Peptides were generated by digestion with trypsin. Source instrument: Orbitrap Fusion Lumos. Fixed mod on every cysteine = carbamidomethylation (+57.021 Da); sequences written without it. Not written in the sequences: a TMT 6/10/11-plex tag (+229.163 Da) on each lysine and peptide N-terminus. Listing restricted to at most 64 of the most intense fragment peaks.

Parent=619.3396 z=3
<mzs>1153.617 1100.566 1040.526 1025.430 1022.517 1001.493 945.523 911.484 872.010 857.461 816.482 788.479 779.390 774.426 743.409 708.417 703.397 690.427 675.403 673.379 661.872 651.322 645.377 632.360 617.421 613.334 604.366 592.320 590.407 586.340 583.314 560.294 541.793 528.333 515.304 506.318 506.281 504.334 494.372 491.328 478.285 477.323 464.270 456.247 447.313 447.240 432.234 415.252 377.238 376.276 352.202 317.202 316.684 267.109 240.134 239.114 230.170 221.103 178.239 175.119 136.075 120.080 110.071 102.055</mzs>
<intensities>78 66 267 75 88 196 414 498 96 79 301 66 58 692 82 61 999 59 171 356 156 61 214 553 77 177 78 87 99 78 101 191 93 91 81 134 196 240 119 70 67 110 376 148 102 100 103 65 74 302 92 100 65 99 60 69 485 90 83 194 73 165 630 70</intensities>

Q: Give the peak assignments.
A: immonium E 102.055 | immonium H 110.071 | immonium F 120.080 | y1+ 175.119 | int. HT-H2O 221.103 | cleaved tag 230.170 | int. HT 239.114 | int. PAA 240.134 | int. EH 267.109 | b1+ 317.202 | y3+ 432.234 | y7-H2O++ 447.240 | y7++ 456.247 | b2+ 464.270 | b8++ 541.793 | y4+ 560.294 | b9-H2O++ 583.314 | b9++ 592.320 | a4+ 604.366 | p-H2O+++ 613.334 | b4+ 632.360 | y5+ 673.379 | a5+ 675.403 | b5+ 703.397 | y6+ 774.426 | b6+ 816.482 | y7+ 911.484 | b7+ 945.523 | y8-H2O+ 1022.517 | y8+ 1040.526 | y9+ 1153.617

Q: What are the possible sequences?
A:
- SFPAAIEHTIQWAR, secure

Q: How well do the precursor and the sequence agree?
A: The calculated value is m/z 619.3387, and the resulting error is +1.4 ppm.

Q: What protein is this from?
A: Ubiquitin-activating enzyme E1 C-terminal domain-containing protein (UBA6, A0ABI7XLC8), residues 629 to 642.

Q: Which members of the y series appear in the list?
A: y1, y3, y4, y5, y6, y7, y8 and y9.